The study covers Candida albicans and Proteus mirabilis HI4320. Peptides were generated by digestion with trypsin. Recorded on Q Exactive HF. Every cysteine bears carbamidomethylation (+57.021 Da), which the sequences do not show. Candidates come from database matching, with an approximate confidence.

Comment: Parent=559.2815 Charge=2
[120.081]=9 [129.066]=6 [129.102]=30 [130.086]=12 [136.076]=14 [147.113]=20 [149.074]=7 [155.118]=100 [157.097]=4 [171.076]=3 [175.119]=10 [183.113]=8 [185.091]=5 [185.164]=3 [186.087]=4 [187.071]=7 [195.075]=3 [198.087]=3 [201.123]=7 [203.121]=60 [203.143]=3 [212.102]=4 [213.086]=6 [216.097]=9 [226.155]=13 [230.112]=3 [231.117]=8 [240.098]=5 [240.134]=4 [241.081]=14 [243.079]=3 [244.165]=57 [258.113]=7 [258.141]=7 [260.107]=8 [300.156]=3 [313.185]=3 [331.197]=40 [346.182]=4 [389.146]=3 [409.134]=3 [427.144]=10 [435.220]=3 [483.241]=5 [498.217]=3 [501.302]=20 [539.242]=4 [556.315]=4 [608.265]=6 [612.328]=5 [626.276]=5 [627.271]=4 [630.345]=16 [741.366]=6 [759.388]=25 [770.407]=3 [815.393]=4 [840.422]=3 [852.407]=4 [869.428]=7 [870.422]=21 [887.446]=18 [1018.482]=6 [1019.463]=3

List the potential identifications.
* VMQEEGLSPK (99%)

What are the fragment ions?
129.102 y1-H2O, 130.086 y1-NH3, 147.113 y1, 157.097 int SP-CO, 183.113 int LS-H2O, 185.091 int SP, 187.071 int EG, 201.123 int LS, 203.121 a2, 226.155 y2-H2O, 231.117 b2, 244.165 y2, 260.107 int MQ, 300.156 int EGL, 313.185 y3-H2O, 331.197 y3, 389.146 int MQE, 435.220 y8-H2O++, 501.302 y5, 630.345 y6, 759.388 y7, 869.428 y8-H2O, 870.422 y8-NH3, 887.446 y8, 1018.482 y9